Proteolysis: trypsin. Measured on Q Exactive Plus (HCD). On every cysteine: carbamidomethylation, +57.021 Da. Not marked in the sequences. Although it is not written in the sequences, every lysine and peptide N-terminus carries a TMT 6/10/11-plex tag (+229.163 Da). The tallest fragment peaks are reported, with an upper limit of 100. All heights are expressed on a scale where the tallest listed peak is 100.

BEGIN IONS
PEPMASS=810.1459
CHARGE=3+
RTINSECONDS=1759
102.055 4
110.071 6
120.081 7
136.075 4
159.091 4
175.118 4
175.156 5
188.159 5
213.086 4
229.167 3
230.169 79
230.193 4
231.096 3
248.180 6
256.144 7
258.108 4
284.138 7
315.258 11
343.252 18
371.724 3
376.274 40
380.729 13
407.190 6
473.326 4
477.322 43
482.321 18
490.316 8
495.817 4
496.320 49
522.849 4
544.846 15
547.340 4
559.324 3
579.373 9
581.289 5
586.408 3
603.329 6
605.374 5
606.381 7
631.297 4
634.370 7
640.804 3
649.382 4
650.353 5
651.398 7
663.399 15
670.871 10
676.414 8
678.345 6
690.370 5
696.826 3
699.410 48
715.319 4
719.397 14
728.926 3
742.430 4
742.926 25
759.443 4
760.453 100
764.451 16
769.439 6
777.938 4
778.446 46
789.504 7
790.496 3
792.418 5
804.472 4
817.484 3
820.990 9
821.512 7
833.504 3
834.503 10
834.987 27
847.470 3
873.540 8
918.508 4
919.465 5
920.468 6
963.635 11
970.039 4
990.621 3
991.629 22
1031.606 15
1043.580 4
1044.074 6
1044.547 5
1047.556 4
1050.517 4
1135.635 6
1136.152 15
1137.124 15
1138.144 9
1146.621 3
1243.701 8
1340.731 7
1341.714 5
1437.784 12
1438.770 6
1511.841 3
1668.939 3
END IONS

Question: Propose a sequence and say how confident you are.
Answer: LFGSKPPPDSALPWTK
Estimated probability: 0.99

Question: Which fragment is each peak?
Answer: 376.274 is y1; 477.322 is y2; 663.399 is y3; 760.453 is y4; 380.729 is y4++; 873.540 is y5; 1031.606 is y7; 1146.621 is y8; 1340.731 is y10; 670.871 is y10++; 1437.784 is y11; 719.397 is y11++; 1043.580 is y15++; 343.252 is b1; 490.316 is b2; 547.340 is b3; 634.370 is b4; 991.629 is b5; 496.320 is b5++; 544.846 is b6++; 699.410 is b9++; 742.926 is b10++; 778.446 is b11++; 834.987 is b12++; 371.724 is y4-H2O++; 769.439 is b11-H2O++; 315.258 is a1; 606.381 is a4; 963.635 is a5; 804.472 is prec-NH3+++; 213.086 is int. PD; 256.144 is int. PW-CO; 284.138 is int. PW; 407.190 is int. PPPD; 581.289 is int. PPDSAL; 649.382 is int. FGSK; 120.081 is imm F; 159.091 is imm W; 230.169 is whole tag; 1044.074 is y15++ iso1